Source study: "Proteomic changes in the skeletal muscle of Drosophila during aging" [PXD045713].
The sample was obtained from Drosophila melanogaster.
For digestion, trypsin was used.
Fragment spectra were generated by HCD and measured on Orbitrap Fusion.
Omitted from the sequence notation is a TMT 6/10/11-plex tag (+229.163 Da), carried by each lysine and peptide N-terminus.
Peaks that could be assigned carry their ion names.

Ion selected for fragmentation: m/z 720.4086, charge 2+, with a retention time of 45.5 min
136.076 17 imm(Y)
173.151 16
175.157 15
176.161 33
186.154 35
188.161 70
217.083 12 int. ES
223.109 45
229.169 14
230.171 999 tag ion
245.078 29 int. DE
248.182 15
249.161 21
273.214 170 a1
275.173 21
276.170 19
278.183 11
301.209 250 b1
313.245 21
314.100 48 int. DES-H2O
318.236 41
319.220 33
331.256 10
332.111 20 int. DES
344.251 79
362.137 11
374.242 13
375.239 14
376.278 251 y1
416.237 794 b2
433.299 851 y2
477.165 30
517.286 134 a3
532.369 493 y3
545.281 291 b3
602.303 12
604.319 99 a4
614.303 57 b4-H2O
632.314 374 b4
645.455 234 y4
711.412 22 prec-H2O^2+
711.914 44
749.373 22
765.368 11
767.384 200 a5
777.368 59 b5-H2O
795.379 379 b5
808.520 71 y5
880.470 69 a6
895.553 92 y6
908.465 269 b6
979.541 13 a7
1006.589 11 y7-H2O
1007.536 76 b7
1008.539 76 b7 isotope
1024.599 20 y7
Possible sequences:
  ADESYIVGK	99%
Mods: only the fixed ones | Molecular formula: C59[13C]8H108N12[15N]2O20 | Precursor mass error: -3.3 ppm | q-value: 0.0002 | Neutral mass: 1438.803 Da | Order taken from the database: none